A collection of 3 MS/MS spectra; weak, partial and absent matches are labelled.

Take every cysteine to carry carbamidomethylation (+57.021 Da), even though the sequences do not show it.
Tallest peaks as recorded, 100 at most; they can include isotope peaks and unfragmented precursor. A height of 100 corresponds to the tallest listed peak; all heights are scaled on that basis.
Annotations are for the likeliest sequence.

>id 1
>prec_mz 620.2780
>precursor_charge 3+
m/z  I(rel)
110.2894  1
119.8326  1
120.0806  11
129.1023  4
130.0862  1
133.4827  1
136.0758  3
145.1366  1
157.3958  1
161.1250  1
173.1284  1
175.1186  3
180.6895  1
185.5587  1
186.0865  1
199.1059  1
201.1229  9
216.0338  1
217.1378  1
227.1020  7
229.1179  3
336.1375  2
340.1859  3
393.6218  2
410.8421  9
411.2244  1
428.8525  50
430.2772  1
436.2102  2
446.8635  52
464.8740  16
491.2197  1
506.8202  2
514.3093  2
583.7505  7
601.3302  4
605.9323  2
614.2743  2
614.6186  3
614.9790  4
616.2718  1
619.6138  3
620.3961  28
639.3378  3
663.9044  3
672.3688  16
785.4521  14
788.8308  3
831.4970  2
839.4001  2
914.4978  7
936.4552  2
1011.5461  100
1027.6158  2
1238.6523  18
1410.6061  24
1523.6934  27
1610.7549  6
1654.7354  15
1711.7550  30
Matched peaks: imm(F) 120.0806 | y1 175.1186 | b3 336.1375 | y4 430.2772 | precursor-H2O³⁺ 614.2743 | y14 1410.6061 | y15 1523.6934 | y16 1654.7354 | y17 1711.7550
Ranked matches:
#1 FGMLDATDGPGTEDAALR and a sodium ion in place of a proton (+21.982 Da), position not fixed by the fragments, probability 0.25
#2 another sequence or form, probability 0.75

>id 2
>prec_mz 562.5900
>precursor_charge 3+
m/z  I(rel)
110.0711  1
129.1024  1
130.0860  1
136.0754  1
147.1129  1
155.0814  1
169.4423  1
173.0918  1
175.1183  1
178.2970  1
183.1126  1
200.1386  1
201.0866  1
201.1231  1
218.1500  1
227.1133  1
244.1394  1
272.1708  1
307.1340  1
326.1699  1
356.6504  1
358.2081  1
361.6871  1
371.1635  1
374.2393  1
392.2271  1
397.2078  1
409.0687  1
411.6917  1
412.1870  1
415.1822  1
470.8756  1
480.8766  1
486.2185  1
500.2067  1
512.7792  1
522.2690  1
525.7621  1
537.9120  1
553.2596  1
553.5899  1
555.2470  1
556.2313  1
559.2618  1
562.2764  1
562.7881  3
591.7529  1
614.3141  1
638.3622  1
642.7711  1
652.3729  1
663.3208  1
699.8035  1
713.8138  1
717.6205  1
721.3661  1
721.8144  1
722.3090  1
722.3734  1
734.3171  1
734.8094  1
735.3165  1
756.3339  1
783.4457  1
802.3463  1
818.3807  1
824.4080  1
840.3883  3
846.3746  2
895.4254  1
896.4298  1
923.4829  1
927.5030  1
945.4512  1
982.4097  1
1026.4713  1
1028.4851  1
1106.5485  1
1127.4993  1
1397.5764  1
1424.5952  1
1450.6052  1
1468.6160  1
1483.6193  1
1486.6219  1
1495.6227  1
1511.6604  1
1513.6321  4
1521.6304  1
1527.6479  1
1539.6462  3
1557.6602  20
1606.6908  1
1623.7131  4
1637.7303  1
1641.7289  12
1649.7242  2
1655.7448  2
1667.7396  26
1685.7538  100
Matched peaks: no assignments
Ranked matches: none found

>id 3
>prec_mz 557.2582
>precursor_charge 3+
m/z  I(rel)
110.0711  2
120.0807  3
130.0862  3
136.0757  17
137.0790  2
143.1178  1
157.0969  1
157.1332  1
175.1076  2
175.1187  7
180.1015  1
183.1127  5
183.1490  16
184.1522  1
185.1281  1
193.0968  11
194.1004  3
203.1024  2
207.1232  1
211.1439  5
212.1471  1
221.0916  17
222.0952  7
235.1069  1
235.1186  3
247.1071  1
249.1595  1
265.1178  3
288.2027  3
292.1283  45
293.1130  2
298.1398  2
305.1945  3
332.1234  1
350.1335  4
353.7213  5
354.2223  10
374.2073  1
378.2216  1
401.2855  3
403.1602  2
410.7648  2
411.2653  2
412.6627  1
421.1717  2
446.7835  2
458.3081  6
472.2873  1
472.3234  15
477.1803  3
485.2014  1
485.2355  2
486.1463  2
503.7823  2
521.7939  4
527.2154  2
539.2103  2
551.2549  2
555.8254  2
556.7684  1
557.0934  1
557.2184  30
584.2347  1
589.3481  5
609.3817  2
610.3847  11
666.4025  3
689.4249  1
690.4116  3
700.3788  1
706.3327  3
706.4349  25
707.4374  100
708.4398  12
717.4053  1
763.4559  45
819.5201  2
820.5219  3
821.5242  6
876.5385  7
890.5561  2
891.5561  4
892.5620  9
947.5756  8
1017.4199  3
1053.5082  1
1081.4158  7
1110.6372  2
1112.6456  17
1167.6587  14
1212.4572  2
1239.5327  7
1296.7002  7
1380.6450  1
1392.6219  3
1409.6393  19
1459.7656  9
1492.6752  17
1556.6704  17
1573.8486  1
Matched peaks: y1 175.1187 | y2 288.2027 | y3 401.2855 | y4 458.3081 | precursor-H2O³⁺ 551.2549 | y5 589.3481 | y6-NH3 700.3788 | y6 717.4053 | b9-CH4SO 1017.4199 | b9 1081.4158 | b10 1212.4572 | y10 1239.5327 | y12-NH3 1392.6219 | y12 1409.6393 | y13-CH4SO 1492.6752 | y13 1556.6704
Ranked matches:
#1 IM(+15.99)GIPEEEQMGLLR plus a calcium ion in place of two protons (+37.947 Da), site not determined, probability 0.40
#2 another sequence or form, probability 0.60

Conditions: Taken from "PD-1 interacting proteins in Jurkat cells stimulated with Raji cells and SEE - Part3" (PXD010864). The sample originates from Homo sapiens. Proteins were proteolysed with trypsin. Mass spectrometer used: Orbitrap Fusion Lumos. Fragment m/z values are singly charged equivalents where a charge could be assigned, and as recorded otherwise.